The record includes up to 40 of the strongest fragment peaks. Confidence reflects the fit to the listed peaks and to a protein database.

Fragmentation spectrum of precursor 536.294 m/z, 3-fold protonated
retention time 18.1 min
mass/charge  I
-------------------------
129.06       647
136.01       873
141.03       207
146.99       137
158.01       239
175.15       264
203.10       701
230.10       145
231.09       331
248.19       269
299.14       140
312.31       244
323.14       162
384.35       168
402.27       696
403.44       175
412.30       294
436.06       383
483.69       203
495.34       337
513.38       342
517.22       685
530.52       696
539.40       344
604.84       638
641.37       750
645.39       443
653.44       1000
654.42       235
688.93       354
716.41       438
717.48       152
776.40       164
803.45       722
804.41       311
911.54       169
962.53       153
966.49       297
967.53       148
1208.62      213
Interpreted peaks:
- y(1) +R, 175.15
- y(3) +IN, 402.27
- y(4) +D, 517.22
- y(5) +K, 645.39
- y(6) +A, 716.41
- y(7) +S, 803.45
- y(8) +Y, 966.49
- y(8)²⁺, 483.69
- b(3) +RAA, 299.14
- b(4) +L, 412.30
- b(5) +T, 513.38
- b(6) +Q, 641.37
- b(9) +YSA, 962.53
- y(1)-NH3, 158.01
- b(5)-H2O, 495.34
- b(5)-H2O²⁺, 248.19
- b(6)-H2O²⁺, 312.31
- a(1), 129.06
- y(8)³⁺ or y(5)²⁺, 323.14
- y(3)-H2O or a(4), 384.35
- parent-H2O³⁺, 530.52
- immonium Y, 136.01
- y(3) isotope, 403.44
- y(6) isotope, 717.48
- y(8) isotope, 967.53
Matches:
  RAALTQYSAKDINR: 99%
Modifications: none
Elemental formula: C68H115N23O22
Calculated mass: 1605.8587 Da
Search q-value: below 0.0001
Taxon: Mus musculus

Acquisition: The specimen is from Mus musculus. The study seeks binding partners of the synaptic protein CTNND2 (delta-catenin) in developing synapses. Synaptic membrane fractions from postnatal day 15 mouse brains were immunoprecipitated with an anti-CTNND2 antibody or control rabbit IgG, and the bound proteins were identified by LC-MS/MS. The sample: strain: Swiss; material: brain synaptic membrane fraction; time: postnatal day 15. The protease used was trypsin. How were the spectra acquired? On Orbitrap Fusion, using HCD. Fragment tolerance: 0.5 m/z.